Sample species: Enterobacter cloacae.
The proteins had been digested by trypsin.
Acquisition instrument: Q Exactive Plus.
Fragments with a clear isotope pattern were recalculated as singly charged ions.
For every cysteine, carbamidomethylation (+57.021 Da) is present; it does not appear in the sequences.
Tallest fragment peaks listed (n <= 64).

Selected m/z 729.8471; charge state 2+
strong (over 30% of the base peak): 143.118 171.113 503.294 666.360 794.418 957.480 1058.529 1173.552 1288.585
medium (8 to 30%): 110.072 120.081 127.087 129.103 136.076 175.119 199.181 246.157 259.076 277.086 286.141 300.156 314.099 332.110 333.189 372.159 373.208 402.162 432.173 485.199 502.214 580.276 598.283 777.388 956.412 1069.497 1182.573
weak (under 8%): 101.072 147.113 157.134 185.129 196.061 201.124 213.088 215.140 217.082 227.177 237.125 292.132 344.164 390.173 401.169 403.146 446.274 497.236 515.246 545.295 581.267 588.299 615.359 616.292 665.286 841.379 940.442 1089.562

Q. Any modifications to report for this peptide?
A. No.

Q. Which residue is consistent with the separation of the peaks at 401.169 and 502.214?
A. The step is 101.045; threonine (T) has residue mass 101.048 and matches it.

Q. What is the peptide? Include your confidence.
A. AVDDTYQYGLSAR
How sure: 0.99

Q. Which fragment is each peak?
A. 101.072: Q immonium; 136.076: Y immonium; 143.118: a2; 171.113: b2; 175.119: y1; 201.124: internal LS; 217.082: internal DT; 246.157: y2; 286.141: b3; 292.132: internal YQ; 314.099: internal DDT-H2O; 332.110: internal DDT; 333.189: y3; 401.169: b4; 446.274: y4; 502.214: b5; 503.294: y5; 665.286: b6; 666.360: y6; 777.388: y7-NH3; 794.418: y7; 956.412: b8; 957.480: y8; 1058.529: y9; 1173.552: y10; 1288.585: y11